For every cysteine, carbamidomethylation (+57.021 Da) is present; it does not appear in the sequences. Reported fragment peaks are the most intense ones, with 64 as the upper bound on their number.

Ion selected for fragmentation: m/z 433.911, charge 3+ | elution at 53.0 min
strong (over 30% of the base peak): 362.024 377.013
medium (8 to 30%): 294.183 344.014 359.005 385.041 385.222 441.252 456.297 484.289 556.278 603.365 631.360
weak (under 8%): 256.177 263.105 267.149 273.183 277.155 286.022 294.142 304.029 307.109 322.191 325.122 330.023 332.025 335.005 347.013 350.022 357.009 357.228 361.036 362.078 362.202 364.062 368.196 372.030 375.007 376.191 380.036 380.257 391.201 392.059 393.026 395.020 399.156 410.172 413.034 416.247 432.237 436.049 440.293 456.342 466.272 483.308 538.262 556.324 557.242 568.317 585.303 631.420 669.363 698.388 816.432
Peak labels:
294.18  y2 +FK
441.25  y3 +F
556.28  y4 +D
669.36  y5 +I
816.43  y6 +F
256.18  b2 +VR
385.22  b3 +E
484.29  b4 +V
631.36  b5 +F
277.16  y2-NH3
538.26  y4-H2O
368.20  b3-NH3
357.23  a3
456.30  a4
603.37  a5
376.19  int EVF
410.17  int DFF
Candidates: {"VREVFIDFFK": 0.99}
Molecular formula: C64H94N14O15
Matched intensity: 33%
Bond coverage: 7 of 9
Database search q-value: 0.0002

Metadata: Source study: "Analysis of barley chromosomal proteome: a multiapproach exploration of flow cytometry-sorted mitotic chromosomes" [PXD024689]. Taxon: Hordeum vulgare. Conditions of this sample: strain: Morex. enzyme=trypsin. Spectrometer: maXis.